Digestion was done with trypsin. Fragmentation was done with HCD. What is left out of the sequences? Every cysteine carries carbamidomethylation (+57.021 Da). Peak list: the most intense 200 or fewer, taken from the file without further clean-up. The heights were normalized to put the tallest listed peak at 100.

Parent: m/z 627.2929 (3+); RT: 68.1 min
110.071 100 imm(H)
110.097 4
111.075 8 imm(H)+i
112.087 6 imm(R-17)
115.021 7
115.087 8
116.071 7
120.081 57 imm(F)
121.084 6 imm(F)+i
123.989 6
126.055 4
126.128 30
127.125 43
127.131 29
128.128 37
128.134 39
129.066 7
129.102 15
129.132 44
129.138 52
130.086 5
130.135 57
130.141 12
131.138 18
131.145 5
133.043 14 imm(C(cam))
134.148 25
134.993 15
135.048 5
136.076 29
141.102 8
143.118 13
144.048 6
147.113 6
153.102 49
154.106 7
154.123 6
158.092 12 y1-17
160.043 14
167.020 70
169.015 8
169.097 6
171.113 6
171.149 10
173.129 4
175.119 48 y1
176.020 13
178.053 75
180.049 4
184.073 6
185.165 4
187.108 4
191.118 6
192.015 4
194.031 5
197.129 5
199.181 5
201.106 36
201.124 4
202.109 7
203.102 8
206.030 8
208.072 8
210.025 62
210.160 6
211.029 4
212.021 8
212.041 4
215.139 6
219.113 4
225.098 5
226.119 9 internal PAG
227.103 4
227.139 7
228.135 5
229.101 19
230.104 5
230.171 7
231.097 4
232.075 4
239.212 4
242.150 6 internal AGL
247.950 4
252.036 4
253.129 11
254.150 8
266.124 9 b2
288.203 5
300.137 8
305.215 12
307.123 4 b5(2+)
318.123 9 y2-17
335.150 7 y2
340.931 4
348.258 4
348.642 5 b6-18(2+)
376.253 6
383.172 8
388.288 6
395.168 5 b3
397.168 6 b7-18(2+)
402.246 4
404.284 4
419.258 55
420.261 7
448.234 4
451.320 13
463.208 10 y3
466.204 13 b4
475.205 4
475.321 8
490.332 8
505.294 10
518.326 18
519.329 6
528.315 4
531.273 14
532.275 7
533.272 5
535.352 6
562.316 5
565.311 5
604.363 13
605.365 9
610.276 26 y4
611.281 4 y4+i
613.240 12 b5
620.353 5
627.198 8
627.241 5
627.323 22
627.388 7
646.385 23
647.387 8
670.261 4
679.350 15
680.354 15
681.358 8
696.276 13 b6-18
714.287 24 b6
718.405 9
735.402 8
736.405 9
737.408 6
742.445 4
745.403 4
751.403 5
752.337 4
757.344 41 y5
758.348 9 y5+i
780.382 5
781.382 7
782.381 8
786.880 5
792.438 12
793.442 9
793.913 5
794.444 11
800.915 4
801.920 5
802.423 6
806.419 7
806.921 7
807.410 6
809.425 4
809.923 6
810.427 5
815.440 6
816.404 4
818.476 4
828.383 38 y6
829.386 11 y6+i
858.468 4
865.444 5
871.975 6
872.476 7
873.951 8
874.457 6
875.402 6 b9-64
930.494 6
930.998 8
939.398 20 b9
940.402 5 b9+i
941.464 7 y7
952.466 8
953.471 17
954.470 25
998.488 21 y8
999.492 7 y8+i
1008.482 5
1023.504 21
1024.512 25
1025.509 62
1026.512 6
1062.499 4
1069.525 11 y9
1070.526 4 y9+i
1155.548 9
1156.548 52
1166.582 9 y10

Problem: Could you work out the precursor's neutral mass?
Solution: It comes to 1878.857 Da, via (m/z − 1.00728) × 3.

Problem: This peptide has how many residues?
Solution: 16 residues long.

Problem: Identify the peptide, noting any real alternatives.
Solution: HQEAM[+15.9949]TPAGLAFFQCR - 99%